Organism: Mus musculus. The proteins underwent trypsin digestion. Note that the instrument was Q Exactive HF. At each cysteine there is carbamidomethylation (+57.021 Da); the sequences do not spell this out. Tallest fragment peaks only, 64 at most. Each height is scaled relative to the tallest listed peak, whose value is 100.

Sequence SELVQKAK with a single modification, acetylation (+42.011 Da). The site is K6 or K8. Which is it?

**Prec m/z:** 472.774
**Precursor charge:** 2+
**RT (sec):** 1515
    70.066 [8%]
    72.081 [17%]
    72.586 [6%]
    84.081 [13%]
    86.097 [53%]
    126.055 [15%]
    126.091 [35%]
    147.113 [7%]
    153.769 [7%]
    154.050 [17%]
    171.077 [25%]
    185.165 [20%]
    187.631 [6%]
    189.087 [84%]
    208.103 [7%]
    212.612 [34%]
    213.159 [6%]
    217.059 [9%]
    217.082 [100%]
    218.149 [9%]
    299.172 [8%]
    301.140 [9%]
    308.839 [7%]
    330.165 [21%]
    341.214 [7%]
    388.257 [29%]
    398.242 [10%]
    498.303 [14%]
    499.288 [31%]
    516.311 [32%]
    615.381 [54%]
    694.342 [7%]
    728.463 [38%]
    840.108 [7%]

y1+ at 147.113 and y2+ at 218.149 can be explained by K6 but not by K8. Modification site K6, peptide SELVQK(+42.01)AK.

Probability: 98%
Matched peaks:
147.113 → y1+ +K
218.149 → y2+ +A
388.257 → y3+ +K(+42.01)
516.311 → y4+ +Q
615.381 → y5+ +V
728.463 → y6+ +L
217.082 → b2+ +SE
330.165 → b3+ +L
498.303 → y4-H2O+
499.288 → y4-NH3+
189.087 → a2+
185.165 → int(LV-CO)
213.159 → int(LV)
299.172 → int(QK(+42.01))
72.081 → imm(V)
84.081 → imm(K-NH3)
86.097 → imm(L/I)
126.091 → imm(K(ac)-NH3)